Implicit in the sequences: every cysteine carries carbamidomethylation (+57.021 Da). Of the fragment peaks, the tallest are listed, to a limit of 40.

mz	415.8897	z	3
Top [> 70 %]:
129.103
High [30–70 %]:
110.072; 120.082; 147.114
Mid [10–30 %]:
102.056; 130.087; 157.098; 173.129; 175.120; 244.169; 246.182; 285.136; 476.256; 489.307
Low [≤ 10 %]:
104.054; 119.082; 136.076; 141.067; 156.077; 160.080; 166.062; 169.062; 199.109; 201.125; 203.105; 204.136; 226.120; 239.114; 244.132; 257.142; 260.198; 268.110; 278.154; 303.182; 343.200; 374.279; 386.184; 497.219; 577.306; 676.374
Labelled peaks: 147.114 [y1 +K], 246.182 [y2 +V], 374.279 [y3 +K], 489.307 [y4 +D], 285.136 [b2 +FH], 386.184 [b3 +T], 129.103 [y1-H2O], 130.087 [y1-NH3], 497.219 [b4-H2O], 257.142 [a2], 239.114 [int. HT], 244.132 [int. DK], 343.200 [int. DKV], 102.056 [E immonium], 110.072 [H immonium], 120.082 [F immonium]
Leading candidate: FHTEELDKVK
Assignment confidence: firm
Modifications: none | Chemical formula: C56H88N14O18 | Calculated monoisotopic mass: 1244.6401 Da | Share of listed intensity explained: 66% | Backbone bonds with an ion: 6 of 9 | Protein match: Enhancer of translation termination 1 (ETT1, Q5A0J9) | Species: Candida albicans | Observed mass: 1244.647 Da

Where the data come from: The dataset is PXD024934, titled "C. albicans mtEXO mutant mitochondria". Biological source: Candida albicans. Recorded for this sample: material: isolated mitochondria; extract: FASP trypsin digest. Peptides were generated by digestion with trypsin. Tandem mass spectra were obtained on LTQ Orbitrap Elite by means of HCD fragmentation.